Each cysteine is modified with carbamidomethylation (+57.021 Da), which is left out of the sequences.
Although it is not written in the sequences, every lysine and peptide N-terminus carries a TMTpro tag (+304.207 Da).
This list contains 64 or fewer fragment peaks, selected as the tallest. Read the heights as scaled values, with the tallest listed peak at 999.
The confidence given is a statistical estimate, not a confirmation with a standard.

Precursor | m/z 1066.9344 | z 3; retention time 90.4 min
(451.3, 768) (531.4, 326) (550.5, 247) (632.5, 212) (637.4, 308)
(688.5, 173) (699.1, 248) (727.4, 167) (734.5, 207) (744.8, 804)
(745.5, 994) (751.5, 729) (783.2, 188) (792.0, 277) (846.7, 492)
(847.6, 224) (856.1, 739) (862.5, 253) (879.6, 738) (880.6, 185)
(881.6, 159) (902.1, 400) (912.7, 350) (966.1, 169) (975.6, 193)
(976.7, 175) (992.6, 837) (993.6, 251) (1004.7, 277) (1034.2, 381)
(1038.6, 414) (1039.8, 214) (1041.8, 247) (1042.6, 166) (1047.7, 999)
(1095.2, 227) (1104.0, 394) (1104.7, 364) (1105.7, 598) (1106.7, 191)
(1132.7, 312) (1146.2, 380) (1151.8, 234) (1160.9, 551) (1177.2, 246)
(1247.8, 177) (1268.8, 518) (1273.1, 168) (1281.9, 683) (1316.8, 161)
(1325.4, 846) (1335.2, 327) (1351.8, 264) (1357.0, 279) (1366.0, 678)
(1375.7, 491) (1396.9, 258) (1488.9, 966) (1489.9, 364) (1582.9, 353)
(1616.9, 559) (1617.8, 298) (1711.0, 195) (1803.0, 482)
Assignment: IITITGTQDQIQN(deam)AQYLLQNSVK, 85% or IITITGTQDQIQ(deam)NAQYLLQNSVK, 10%
Localization is not certain.
Mods: deamidation on N13
Chemical formula: C129[13C]14H238N32[15N]4O45
Monoisotopic mass: 3197.7793 Da
Precursor mass error: +0.7 ppm
Matched intensity: 88%
Cleavages seen: 19 of 22
Source protein: Heterogeneous nuclear ribonucleoprotein K (HNRNPK, P61978)
Residues: 434-456
Organism: Homo sapiens
Order not fixed by the main ion series: I1-I2, G6-T7, N13-A14
Fragment annotation, assuming the first: 451.3: y_1; 550.5: y_2; 637.4: y_3; 751.5: y_4; 879.6: y_5; 992.6: y_6; 1105.7: y_7; 1268.8: y_8; 1396.9: y_9; 699.1: y_9(2+); 1582.9: y_11; 792.0: y_11(2+); 1711.0: y_12; 856.1: y_12(2+); 912.7: y_13(2+); 1034.2: y_15(2+); 1177.2: y_18(2+); 531.4: b_2; 632.5: b_3; 745.5: b_4; 846.7: b_5; 1004.7: b_7; 1132.7: b_8; 1247.8: b_9; 1375.7: b_10; 688.5: b_10(2+); 1488.9: b_11; 744.8: b_11(2+); 1616.9: b_12; 1803.0: b_14; 902.1: b_14(2+); 966.1: b_15(2+); 1047.7: b_16(2+); 1104.0: b_17(2+); 1160.9: b_18(2+); 1281.9: b_20(2+); 1325.4: b_21(2+); 862.5: y_5-NH3; 975.6: y_6-NH3; 727.4: b_4-H2O; 1038.6: b_16-H2O(2+); 1095.2: b_17-H2O(2+); 1151.8: b_18-H2O(2+); 1366.0: b_22-H2O(2+); 734.5: y_4-NH3 or y_10(2+); 847.6: b_5 13C; 880.6: y_5 13C; 993.6: y_6 13C; 1106.7: y_7 13C; 1489.9: b_11 13C; 1617.8: b_12 13C

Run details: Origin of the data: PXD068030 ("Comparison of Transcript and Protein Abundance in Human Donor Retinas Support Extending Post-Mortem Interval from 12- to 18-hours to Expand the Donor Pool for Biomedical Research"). The sample was taken from Homo sapiens. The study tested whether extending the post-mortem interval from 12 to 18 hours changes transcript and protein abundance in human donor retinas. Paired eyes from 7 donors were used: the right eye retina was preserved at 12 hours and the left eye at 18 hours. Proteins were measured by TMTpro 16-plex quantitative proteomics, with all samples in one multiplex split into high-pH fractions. Experimental condition: material: retina (macular punch inferior to fovea); mixed in multiplex: post-mortem interval 12 h and 18 h, 7 donors; fraction: high pH fraction 32% acetonitrile. Protease for the digest: trypsin. Fragmentation by CID; spectra measured on Orbitrap Eclipse. Fragment m/z values are accurate only to about 0.5.